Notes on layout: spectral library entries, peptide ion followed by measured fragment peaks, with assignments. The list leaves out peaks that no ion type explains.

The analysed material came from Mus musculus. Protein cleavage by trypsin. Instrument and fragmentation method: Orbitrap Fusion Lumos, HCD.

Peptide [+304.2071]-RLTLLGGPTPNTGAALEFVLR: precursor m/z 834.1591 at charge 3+
120.081, 170 <immonium F>
171.113, 166 <int. LG>
175.119, 578 <y1>
212.103, 348 <int. PN>
271.177, 110 <y2-NH3>
305.215, 424 <intact tag>
313.151, 148 <int. TPN>
508.333, 448 <b7 2+>
534.341, 407 <y4>
547.851, 109 <b8-H2O 2+>
556.861, 295 <b8 2+>
598.379, 111 <b9-H2O 2+>
607.383, 572 <b9 2+>
663.383, 211 <y5>
712.933, 185 <b11 2+>
713.433, 196 <b11 2+ iso1>
771.505, 120 <b4-NH3>
776.470, 288 <y6>
791.966, 120 <b13 2+>
827.485, 130 <b14 2+>
828.484, 275 <precursor-NH3 3+>
847.502, 443 <y7>
863.003, 131 <b15 2+>
918.542, 352 <y8>
958.641, 165 <b6>
975.563, 705 <y9>
987.666, 167 <a7>
998.634, 127 <b7-NH3>
1015.661, 477 <b7>
1076.612, 588 <y10>
1185.771, 504 <a9>
1190.657, 455 <y11>
1195.749, 116 <b9-H2O>
1196.743, 117 <b9-NH3>
1213.760, 283 <b9>
1287.707, 999 <y12>
Match confidence: high, 98%

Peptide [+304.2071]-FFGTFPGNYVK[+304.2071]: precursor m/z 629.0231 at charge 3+
120.081, 999 <immonium F>
136.076, 139 <immonium Y>
305.215, 148 <intact tag>
451.321, 846 <y1>
452.284, 210 <b1>
491.289, 89 <y6 2+>
550.390, 545 <y2>
599.352, 114 <b2>
656.375, 168 <b3>
713.457, 140 <y3>
739.412, 255 <b4-H2O>
757.422, 442 <b4>
876.499, 187 <a5>
886.481, 141 <b5-H2O>
904.491, 374 <b5>
Match confidence: high, 99%

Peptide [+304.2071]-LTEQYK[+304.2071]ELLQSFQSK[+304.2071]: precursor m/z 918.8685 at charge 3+
120.081, 185 <immonium F>
136.076, 91 <immonium Y>
305.215, 630 <intact tag>
390.304, 300 <a1>
418.299, 774 <b1>
451.321, 859 <y1>
519.348, 195 <b2>
538.352, 999 <y2>
648.391, 409 <b3>
666.413, 373 <y3>
686.410, 305 <b6 2+>
750.932, 742 <b7 2+>
776.449, 496 <b4>
807.475, 700 <b8 2+>
813.480, 389 <y4>
864.019, 339 <b9 2+>
900.511, 723 <y5>
911.519, 100 <a5>
928.045, 263 <b10 2+>
939.513, 248 <b5>
962.553, 202 <b11-H2O 2+>
971.566, 104 <b11 2+>
972.063, 156 <b11 2+ iso1>
1011.549, 263 <y6-NH3>
1028.572, 509 <y6>
1141.661, 285 <y7>
1169.156, 148 <y14 2+>
1254.734, 144 <y8>
1383.778, 154 <y9>
1500.859, 110 <b7>
Match confidence: high, 99%

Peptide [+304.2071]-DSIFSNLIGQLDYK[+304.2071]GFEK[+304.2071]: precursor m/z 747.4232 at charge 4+
120.081, 625 <immonium F>
136.076, 84 <immonium Y>
305.215, 315 <intact tag>
384.216, 76 <y4-NH3 2+>
451.320, 458 <y1>
507.273, 210 <b2>
562.352, 84 <y2-H2O>
580.363, 225 <y2>
592.365, 98 <a3>
608.882, 197 <y5 2+>
620.358, 999 <b3>
690.414, 321 <y6 2+>
767.427, 450 <b4>
784.452, 330 <y4>
804.467, 354 <y8 2+>
836.452, 259 <b5-H2O>
854.457, 188 <b5>
868.498, 127 <y9 2+>
897.010, 668 <y10 2+>
950.494, 143 <b6-H2O>
953.550, 197 <y11 2+>
968.502, 705 <b6>
1081.583, 355 <b7>
1194.672, 71 <b8>
Match confidence: high, 99%

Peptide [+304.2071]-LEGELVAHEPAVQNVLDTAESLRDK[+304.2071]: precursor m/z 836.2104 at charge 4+
110.071, 584 <immonium H>
169.097, 138 <int. PA>
181.108, 60 <int. AH-CO>
209.103, 102 <int. AH>
239.113, 79 <int. HE-CO>
249.099, 69 <int. HE-H2O>
267.109, 136 <int. HE>
268.166, 60 <int. PAV>
305.214, 49 <intact tag>
338.146, 119 <int. AHE>
342.177, 50 <int. VQN>
351.203, 47 <y6 3+>
418.298, 97 <b1>
451.321, 101 <y1>
510.268, 62 <int. PAVQN>
547.341, 82 <b2>
577.330, 306 <b8 2+>
604.365, 55 <b3>
609.336, 64 <int. PAVQNV>
612.349, 161 <y8 2+>
641.852, 400 <b9 2+>
690.379, 47 <b10 2+>
690.882, 69 <b10 2+ iso1>
705.412, 53 <a4>
725.896, 85 <b11 2+>
726.403, 138 <y10 2+>
733.406, 451 <b4>
775.937, 120 <y11 2+>
832.959, 128 <y12 2+>
846.490, 546 <b5>
888.477, 68 <y13-NH3 2+>
888.979, 82 <y13-NH3 2+ iso1>
896.987, 142 <y13 2+>
897.491, 226 <y13 2+ iso1>
945.559, 421 <b6>
982.044, 56 <y15 2+>
1016.596, 763 <b7>
1022.061, 47 <y16-NH3 2+>
1022.563, 111 <y16-NH3 2+ iso1>
1030.570, 458 <y16 2+>
1031.071, 999 <y16 2+ iso1>
1223.695, 109 <y8>
1282.695, 48 <b9>
1338.724, 69 <y9>
1339.721, 77 <y9 iso1>
1451.801, 93 <y10>
Match confidence: high, 99%